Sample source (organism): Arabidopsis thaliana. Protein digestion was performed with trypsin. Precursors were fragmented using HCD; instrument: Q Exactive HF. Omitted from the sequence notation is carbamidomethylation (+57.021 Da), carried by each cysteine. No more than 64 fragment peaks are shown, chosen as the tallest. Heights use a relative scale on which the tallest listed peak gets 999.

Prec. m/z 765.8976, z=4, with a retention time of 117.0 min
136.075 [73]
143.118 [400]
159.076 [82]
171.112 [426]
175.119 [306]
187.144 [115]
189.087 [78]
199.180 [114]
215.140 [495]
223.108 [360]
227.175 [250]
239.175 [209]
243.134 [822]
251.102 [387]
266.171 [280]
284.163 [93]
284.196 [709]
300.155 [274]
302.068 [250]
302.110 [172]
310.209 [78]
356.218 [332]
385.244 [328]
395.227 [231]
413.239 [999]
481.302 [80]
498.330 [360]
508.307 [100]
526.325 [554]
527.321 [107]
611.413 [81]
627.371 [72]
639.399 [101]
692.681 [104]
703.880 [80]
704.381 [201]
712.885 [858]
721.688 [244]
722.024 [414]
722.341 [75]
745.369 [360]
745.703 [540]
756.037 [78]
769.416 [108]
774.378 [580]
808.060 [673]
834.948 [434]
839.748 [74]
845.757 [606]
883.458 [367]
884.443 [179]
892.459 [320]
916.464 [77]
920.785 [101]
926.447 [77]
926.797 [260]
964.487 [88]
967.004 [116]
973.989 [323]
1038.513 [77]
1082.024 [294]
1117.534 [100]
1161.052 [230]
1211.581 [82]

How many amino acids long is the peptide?
27 residues in total.

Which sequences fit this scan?
GLLEILTSASEYDMIPIRPGEEDTVRR (near certain)

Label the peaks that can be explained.
175.119 y(1)
266.171 y(4)++
712.885 y(12)++
769.416 y(13)++
834.948 y(14)++
892.459 y(15)++
973.989 y(16)++
1038.513 y(17)++
692.681 y(17)+++
1082.024 y(18)++
721.688 y(18)+++
1117.534 y(19)++
745.369 y(19)+++
1161.052 y(20)++
774.378 y(20)+++
1211.581 y(21)++
808.060 y(21)+++
845.757 y(22)+++
883.458 y(23)+++
926.447 y(24)+++
171.112 b(2)
284.196 b(3)
413.239 b(4)
526.325 b(5)
639.399 b(6)
703.880 y(12)-H2O++
704.381 y(12)-NH3++
395.227 b(4)-H2O
508.307 b(5)-H2O
143.118 a(2)
385.244 a(4)
498.330 a(5)
611.413 a(6)
159.076 internal SA
187.144 internal LT-CO
189.087 internal TS
199.180 internal LL-CO
215.140 internal LT
227.175 internal LL
243.134 internal LE
356.218 internal LLE
136.075 immonium Y
722.024 y(18)+++ M+1
745.703 y(19)+++ M+1

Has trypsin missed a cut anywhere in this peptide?
1 altogether: after R26.

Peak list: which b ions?
b2, b3, b4, b5 and b6.

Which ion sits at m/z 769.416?
m/z 769.416 is y(13)++: the last 13 residues (IPIRPGEEDTVRR), charge 2+.

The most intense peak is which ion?
The peak at m/z 413.239 is assigned to b(4), which represents the first 4 residues (GLLE), charge 1+.